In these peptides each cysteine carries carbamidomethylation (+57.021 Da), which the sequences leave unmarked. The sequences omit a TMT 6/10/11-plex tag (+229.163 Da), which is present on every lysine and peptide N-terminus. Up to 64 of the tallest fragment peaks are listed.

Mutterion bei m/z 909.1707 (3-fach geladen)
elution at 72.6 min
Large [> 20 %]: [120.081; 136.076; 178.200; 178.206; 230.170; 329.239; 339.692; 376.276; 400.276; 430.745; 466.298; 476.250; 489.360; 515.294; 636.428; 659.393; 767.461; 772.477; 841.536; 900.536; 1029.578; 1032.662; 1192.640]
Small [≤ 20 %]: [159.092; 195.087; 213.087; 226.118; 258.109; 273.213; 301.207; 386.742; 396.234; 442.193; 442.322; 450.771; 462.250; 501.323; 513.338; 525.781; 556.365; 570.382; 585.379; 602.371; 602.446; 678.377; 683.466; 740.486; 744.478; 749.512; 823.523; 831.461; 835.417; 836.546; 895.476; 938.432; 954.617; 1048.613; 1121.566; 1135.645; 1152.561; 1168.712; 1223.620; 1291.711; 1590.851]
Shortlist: {"AVTTGLQEYVEAVSFQHFIK": 0.99}
Modifications: only the fixed ones
Precursor mass error: +0.4 ppm
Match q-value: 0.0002
Organism: Mus musculus
Residues the ladder does not order: E11-V13, F15-H17
Marked peaks: 120.081 is immonium F; 136.076 is immonium Y; 230.170 is intact tag; 258.109 is int. QE; 273.213 is a1; 301.207 is b1; 376.276 is y1; 400.276 is b2; 489.360 is y2; 501.323 is b3; 602.371 is b4; 636.428 is y3; 659.393 is b5; 744.478 is a6; 772.477 is b6; 900.536 is b7; 1029.578 is b8; 1048.613 is y6; 1135.645 is y7; 1192.640 is b9; 1291.711 is b10; 1590.851 is b13

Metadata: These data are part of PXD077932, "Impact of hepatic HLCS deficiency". The sample was prepared from Mus musculus. Recorded for this sample: run type: fraction series; material: liver; genotype: Hlcs floxed; time: 24 h fasted; tmt mix: eGFP-injected control and iCre-injected Hlcs liver knockout; fraction: 11. The proteins were cleaved with trypsin. These are HCD spectra acquired on Orbitrap Fusion Lumos.